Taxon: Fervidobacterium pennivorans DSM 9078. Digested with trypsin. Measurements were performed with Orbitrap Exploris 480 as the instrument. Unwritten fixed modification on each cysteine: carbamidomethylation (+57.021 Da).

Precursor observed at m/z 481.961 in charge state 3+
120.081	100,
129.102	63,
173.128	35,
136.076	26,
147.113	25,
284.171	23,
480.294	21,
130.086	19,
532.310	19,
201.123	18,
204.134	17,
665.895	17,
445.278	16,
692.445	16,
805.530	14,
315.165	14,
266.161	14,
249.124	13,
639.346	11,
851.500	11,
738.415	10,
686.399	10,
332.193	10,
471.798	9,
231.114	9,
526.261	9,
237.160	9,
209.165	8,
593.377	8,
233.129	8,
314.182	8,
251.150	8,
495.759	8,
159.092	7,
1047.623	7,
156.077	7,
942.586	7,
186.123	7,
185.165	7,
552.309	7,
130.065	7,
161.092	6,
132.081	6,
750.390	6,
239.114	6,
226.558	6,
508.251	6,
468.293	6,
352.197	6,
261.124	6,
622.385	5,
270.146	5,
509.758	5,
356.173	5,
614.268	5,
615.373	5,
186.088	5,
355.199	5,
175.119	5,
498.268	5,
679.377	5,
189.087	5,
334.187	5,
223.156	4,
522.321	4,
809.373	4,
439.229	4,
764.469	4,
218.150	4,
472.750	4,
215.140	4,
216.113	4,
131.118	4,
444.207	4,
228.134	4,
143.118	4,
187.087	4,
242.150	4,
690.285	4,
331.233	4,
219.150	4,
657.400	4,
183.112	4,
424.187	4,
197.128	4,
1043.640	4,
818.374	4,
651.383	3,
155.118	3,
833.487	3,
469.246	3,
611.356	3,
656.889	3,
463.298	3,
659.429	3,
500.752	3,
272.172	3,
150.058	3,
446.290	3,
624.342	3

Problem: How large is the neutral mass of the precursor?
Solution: Evaluating 3 × (m/z − 1.00728) gives 1442.861 Da.

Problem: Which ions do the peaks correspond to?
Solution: 147.113 (y1+), 284.171 (y2+), 480.294 (y4+), 593.377 (y5+), 692.445 (y6+), 805.530 (y7+), 942.586 (y8+), 471.798 (y8++), 1043.640 (y9+), 522.321 (y9++), 622.385 (y11++), 665.895 (y12++), 201.123 (b2+), 639.346 (b6+), 851.500 (b8+), 129.102 (y1-H2O+), 130.086 (y1-NH3+), 266.161 (y2-H2O+), 656.889 (y12-H2O++), 183.112 (b2-H2O+), 270.146 (b3-H2O+), 833.487 (b8-H2O+), 173.128 (a2+), 611.356 (a6+), 334.187 (PVH internal), 352.197 (LTH internal), 439.229 (SLTH internal)

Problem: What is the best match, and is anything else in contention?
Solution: ISSLTHIVLPVHK (very high)

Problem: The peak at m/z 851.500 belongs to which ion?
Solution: You are looking at b8+ at m/z 851.500, which corresponds to the first 8 residues (ISSLTHIV), charge 1+.

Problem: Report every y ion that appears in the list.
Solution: y1, y2, y4, y5, y6, y7, y8, y9, y11 and y12.

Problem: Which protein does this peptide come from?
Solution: Adenylosuccinate synthetase (purA, H9UDX1), residues 98 to 110.

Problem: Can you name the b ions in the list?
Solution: b2, b6 and b8.